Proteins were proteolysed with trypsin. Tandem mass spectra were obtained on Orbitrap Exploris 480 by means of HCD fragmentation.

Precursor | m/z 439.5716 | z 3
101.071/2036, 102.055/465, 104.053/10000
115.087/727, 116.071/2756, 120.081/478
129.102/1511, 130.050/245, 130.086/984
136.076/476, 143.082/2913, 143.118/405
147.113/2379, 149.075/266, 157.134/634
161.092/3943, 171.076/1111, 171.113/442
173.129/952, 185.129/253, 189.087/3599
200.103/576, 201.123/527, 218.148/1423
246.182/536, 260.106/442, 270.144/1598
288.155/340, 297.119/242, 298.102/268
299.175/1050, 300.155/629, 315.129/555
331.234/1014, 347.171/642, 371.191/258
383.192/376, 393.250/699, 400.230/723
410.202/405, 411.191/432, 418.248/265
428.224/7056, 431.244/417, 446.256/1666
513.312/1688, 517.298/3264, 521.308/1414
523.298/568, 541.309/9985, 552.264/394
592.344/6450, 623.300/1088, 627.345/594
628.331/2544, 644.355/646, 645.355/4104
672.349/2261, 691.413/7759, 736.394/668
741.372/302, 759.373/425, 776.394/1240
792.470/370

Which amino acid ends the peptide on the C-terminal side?
Lysine (K)

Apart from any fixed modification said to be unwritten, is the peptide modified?
Nope.

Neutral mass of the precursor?
A neutral mass of 1315.693 Da follows from (m/z − 1.00728) × 3.

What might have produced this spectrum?
RAAELMQADLAK
Reliability: high, 99%

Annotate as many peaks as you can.
y1 (147.11), y2 (218.15), y3 (331.23), y4 (446.26), y5 (517.30), y6 (645.36), y7 (776.39), b4 (428.22), b5 (541.31), b6 (672.35), y1-H2O (129.10), y1-NH3 (130.09), y2-NH3 (201.12), y6-H2O (627.35), y6-NH3 (628.33), y7-NH3 (759.37), b5-H2O (523.30), a4 (400.23), a5 (513.31), a6 (644.36), internal AA-CO (115.09), internal AA (143.08), internal LA-CO (157.13), internal LA (185.13), internal QA (200.10), internal MQ (260.11), internal ADL (300.16), internal QAD (315.13), internal ADLA (371.19), immonium Q (101.07), immonium E (102.06), immonium M (104.05)
Looks chimeric with: STVAQFVK (2+), giving b2 (189.09), y2 (246.18), b3 (288.16), y3 (393.25), y4 (521.31), y5 (592.34), y6 (691.41)